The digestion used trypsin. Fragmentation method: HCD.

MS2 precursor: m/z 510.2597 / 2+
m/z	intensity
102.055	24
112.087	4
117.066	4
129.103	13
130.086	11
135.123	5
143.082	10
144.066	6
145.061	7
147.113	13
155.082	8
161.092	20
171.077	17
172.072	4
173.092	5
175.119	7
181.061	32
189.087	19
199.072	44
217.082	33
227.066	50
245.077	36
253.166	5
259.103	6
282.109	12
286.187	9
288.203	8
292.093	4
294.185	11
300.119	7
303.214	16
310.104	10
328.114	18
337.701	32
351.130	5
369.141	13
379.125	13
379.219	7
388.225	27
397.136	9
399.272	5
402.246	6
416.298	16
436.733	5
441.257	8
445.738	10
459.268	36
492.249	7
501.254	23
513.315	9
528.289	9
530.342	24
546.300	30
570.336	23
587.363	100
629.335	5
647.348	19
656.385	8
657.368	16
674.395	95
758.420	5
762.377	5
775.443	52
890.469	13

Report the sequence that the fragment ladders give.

With a charge of 2+, the precursor at m/z 510.2597 amounts to 1018.505 Da as a neutral molecule.

y-ion ladder, read starting at the C-terminus, from H2O plus a proton (19.018):
y1 147.113: +128.095 = K
y2 303.214: +156.101 = R
y3 416.298: +113.084 = L/I
y4 530.342: +114.044 = N
y5 587.363: +57.021 = G
y6 674.395: +87.032 = S
y7 775.443: +101.048 = T
y8 890.469: +115.026 = D
Beyond the last y ion, up to the whole peptide (MH+): 129.04 = E

The matched peptide is EDTSGNLRK, calculated mass 1018.504 Da. The masses do not tell L from I, so that choice is not read from the ladders.

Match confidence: firm
Matched peaks:
- 587.363: y5
- 674.395: y6
- 775.443: y7
- 227.066: b2-H2O
- 245.077: b2
- 217.082: a2
- 337.701: y6++
- 388.225: y7++
- 530.342: y4
- 102.055: a1
- 570.336: y5-NH3
- 501.254: prec-H2O++
- 161.092: int. TS-CO
- 189.087: int. TS
- 328.114: b3-H2O
- 171.077: int. TS-H2O
- 303.214: y2
- 416.298: y3
- 657.368: y6-NH3
- 147.113: y1
- 129.103: y1-H2O
- 890.469: y8
- 130.086: y1-NH3
- 294.185: y5++
- 445.738: y8++
- 513.315: y4-NH3
- 286.187: y2-NH3
- 441.257: int. GNLR
- 656.385: y6-H2O
- 145.061: int. SG
- 379.219: y7-H2O++
- 259.103: int. SGN
- 436.733: y8-H2O++
- 758.420: y7-NH3
- 399.272: y3-NH3
- 172.072: int. GN
- 112.087: immonium R-NH3
- 117.066: int. SG-CO